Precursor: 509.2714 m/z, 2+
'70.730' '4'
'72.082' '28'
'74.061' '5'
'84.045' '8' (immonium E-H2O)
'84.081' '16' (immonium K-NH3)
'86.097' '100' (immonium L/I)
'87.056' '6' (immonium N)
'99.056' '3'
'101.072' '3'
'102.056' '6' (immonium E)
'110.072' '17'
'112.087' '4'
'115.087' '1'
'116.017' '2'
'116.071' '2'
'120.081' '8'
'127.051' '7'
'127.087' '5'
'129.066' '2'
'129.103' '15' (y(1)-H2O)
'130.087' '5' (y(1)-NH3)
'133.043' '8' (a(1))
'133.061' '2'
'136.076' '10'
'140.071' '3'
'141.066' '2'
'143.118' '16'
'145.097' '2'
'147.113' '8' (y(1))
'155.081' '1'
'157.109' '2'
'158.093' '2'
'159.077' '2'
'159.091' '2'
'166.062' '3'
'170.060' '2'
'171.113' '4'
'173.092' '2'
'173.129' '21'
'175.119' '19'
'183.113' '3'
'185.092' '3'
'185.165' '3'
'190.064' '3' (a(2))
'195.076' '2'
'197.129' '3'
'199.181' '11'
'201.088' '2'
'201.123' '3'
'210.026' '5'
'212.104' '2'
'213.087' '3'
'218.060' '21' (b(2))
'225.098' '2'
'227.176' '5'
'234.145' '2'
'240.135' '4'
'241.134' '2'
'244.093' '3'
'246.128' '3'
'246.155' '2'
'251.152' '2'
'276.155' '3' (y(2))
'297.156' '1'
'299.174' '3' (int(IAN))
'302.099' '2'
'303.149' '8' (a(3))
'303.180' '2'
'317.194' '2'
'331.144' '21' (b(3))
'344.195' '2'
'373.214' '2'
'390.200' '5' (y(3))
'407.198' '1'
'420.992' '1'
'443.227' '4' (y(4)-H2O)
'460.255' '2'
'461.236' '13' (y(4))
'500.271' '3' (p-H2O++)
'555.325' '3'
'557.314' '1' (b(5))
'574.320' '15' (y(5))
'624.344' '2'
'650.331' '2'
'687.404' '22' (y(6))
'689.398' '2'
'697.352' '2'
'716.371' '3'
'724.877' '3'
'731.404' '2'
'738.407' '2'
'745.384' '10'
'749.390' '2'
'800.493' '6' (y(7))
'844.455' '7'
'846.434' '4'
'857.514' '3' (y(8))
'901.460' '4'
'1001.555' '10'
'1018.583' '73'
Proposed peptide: C[Carbamidomethyl]GIIIANEK
Estimated probability: 99%
Formula: C43H76N12O14S | Monoisotopic mass: 1016.5325 Da | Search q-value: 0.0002

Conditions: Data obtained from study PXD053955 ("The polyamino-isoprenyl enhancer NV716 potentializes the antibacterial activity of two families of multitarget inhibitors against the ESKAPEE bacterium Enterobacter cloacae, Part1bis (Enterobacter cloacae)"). Source species: Enterobacter cloacae. The sample: strain: ATCC 23355; material: cell lysate; extract: streptavidin enrichment of click-labelled proteins. Proteins were cut into peptides with trypsin. The data come from Q Exactive Plus. Note that fragments of known charge are reported as if singly charged.